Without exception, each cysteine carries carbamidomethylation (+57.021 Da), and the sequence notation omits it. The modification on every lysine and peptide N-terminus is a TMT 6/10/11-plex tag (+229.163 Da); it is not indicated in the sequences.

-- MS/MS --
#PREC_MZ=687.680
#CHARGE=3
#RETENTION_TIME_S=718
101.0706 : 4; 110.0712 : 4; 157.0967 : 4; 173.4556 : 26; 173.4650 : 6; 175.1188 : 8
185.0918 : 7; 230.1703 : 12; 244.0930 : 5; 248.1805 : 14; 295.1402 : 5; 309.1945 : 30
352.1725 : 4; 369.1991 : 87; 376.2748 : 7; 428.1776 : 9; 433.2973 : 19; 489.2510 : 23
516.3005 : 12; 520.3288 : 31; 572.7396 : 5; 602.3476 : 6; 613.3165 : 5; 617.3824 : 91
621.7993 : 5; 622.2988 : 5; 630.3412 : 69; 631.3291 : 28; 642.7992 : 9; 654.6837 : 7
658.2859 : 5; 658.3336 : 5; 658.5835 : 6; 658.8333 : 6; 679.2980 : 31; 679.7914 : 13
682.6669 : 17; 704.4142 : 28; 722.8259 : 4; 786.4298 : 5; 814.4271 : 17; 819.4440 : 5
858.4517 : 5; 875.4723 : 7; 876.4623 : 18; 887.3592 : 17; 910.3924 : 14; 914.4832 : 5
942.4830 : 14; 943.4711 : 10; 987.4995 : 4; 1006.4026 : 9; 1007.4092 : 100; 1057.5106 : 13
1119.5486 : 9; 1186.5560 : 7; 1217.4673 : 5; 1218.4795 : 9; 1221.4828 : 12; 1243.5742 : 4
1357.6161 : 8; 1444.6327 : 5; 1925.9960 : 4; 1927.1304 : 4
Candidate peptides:
  GTQNPSQDQGN[Deamidated]SPSGK (prob. 0.95)
Modified residues: deamidation on N11
Explained intensity: 44%
Neutral mass: 2060.018 Da
Residues whose order the peaks leave open: G1-Q3, P5-S6
Ions assigned: 101.0706 immonium Q; 230.1703 intact tag; 309.1945 y4 2+; 376.2748 y1; 428.1776 internal PSQD; 433.2973 y2; 516.3005 b3; 520.3288 y3; 602.3476 a4; 613.3165 b4-NH3; 617.3824 y4; 630.3412 b4; 704.4142 y5; 786.4298 a6; 814.4271 b6; 819.4440 y6; 858.4517 y7-H2O; 876.4623 y7; 914.4832 a7; 942.4830 b7; 987.4995 y8-NH3; 1057.5106 b8; 1119.5486 y9; 1357.6161 b11

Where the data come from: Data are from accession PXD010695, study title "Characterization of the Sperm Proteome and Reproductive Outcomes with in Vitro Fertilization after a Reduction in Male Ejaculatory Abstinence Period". organism=Homo sapiens. The protease here was trypsin. Note that the data were acquired on Orbitrap Fusion with HCD fragmentation.